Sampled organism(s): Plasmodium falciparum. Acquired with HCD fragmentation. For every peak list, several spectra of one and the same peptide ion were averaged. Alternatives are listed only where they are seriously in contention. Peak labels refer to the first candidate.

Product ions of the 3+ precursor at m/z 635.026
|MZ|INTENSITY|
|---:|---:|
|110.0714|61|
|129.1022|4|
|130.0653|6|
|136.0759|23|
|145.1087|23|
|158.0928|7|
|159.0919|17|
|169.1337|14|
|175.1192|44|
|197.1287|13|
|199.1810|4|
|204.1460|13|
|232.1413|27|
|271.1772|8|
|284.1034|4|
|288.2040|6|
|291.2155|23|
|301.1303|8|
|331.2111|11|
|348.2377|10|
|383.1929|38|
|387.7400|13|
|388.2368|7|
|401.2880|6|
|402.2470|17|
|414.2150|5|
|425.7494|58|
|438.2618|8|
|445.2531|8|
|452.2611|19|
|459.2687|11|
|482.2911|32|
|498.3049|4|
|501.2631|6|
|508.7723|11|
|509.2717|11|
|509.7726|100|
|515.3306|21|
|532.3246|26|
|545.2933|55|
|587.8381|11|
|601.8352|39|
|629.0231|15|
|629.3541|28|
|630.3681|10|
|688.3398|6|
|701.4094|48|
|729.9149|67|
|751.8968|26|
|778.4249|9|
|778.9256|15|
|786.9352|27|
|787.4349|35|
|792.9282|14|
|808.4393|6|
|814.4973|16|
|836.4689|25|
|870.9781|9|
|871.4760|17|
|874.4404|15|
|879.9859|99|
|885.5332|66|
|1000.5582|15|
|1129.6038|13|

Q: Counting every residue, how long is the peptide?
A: The peptide has 14 residues.

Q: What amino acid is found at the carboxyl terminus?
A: That is arginine (R).

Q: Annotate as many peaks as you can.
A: 175.1192 = y1 +R, 288.2040 = y2 +L, 401.2880 = y3 +L, 515.3306 = y4 +N, 701.4094 = y5 +W, 814.4973 = y6 +I, 885.5332 = y7 +A, 1000.5582 = y8 +D, 1129.6038 = y9 +E, 729.9149 = y11(2+) +GK[iTRAQ4plex], 786.9352 = y12(2+) +N, 836.4689 = y13(2+) +V, 232.1413 = b1 +[iTRAQ4plex]-S, 331.2111 = b2 +V, 445.2531 = b3 +N, 387.7400 = b5(2+) +GK[iTRAQ4plex], 452.2611 = b6(2+) +E, 509.7726 = b7(2+) +D, 545.2933 = b8(2+) +A, 601.8352 = b9(2+) +I, 751.8968 = b11(2+) +WN, 808.4393 = b12(2+) +L, 158.0928 = y1-NH3, 271.1772 = y2-NH3, 498.3049 = y4-NH3, 778.4249 = y12-NH3(2+), 501.2631 = b7-NH3(2+), 204.1460 = a1, 629.0231 = p-H2O(3+), 629.3541 = p-NH3(3+), 301.1303 = int WN, 402.2470 = int K[iTRAQ4plex]E, 414.2150 = int IWN, 459.2687 = int GK[iTRAQ4plex]E, 159.0919 = immonium W, 145.1087 = cleaved tag, 388.2368 = b5(2+) isotope, 778.9256 = y12-NH3(2+) isotope, 787.4349 = y12(2+) isotope

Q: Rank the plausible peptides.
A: [iTRAQ4plex]-SVNGK[iTRAQ4plex]EDAIWNLLR (confidence 0.99)

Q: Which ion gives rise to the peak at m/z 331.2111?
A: Assignment for m/z 331.2111: b2, i.e. the first 2 residues (SV), charge 1+.

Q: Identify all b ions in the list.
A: b1, b2, b3, b5, b6, b7, b8, b9, b11 and b12.

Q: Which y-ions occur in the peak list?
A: y1, y2, y3, y4, y5, y6, y7, y8, y9, y11, y12 and y13.